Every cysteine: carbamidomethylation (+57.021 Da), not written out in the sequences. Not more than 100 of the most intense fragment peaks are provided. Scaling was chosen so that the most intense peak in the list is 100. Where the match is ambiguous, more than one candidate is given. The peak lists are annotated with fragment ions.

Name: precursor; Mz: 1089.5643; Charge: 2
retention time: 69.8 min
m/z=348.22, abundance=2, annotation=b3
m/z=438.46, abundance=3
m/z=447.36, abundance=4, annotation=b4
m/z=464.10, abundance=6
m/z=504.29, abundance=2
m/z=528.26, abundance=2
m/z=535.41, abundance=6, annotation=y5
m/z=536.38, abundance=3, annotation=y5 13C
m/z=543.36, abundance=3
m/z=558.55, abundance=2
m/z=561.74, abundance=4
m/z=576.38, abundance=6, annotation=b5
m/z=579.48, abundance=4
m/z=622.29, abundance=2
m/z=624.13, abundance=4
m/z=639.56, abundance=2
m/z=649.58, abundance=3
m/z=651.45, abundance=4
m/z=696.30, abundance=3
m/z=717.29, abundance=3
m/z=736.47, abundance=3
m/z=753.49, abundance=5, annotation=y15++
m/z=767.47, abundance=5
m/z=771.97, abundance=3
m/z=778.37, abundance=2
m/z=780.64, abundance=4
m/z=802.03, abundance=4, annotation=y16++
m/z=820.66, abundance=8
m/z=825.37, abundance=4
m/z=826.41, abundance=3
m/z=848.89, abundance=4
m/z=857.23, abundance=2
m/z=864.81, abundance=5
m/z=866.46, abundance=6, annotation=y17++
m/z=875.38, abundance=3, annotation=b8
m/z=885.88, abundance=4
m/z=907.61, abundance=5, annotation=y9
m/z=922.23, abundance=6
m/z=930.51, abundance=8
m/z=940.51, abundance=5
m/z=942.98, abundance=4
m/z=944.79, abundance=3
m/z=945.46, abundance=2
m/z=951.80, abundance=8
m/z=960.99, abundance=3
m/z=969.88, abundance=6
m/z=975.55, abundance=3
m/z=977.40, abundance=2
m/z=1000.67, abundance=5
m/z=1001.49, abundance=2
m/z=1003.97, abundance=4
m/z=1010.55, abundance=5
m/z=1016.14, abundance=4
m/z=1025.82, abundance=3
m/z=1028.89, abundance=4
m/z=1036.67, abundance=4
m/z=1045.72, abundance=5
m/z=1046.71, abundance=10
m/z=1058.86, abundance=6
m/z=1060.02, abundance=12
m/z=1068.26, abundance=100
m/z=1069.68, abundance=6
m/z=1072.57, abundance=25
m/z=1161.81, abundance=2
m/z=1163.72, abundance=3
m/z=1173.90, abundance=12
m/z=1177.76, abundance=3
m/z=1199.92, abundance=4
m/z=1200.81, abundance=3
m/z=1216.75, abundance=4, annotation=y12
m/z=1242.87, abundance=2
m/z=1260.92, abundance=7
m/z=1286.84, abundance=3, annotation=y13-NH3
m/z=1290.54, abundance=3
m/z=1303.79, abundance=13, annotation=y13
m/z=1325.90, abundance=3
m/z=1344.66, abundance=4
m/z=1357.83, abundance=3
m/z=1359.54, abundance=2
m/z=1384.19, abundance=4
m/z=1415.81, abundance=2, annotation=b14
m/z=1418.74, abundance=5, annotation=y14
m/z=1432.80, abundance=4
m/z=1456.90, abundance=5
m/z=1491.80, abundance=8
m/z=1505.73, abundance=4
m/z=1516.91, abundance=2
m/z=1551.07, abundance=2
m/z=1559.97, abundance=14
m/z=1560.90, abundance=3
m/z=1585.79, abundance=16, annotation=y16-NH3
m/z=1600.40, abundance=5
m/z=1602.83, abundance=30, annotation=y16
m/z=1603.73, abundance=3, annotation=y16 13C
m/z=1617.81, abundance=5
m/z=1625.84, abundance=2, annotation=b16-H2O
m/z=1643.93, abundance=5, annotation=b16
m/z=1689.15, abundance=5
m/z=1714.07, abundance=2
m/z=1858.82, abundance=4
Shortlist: {"IYAVEPSDSPVLSGGK[Carbamyl]PGPHK": "fairly high, 85%", "anything else": "very low, 15%"}
Modified residues: carbamylation on K16
Calculated mass: 2177.1117 Da
Mass error: +1.1 ppm
Bonds covered: 10 of 20
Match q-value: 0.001
Source protein: Cysteine synthase (cysK, P37887)
Residues: 200-220
Residues the ladder does not order: I1-A3, P10-L12, S13-G14, G15-K16, P17-K21

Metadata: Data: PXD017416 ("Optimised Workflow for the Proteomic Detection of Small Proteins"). The sample originates from Bacillus subtilis subsp. subtilis str. 168. Sample conditions: strain: 168 trp+; material: cells; extract: Lys-C digest; method: LTQ Orbitrap Elite, CID. Spectra were acquired by CID fragmentation. MS2 resolution: low (0.5 m/z tolerance).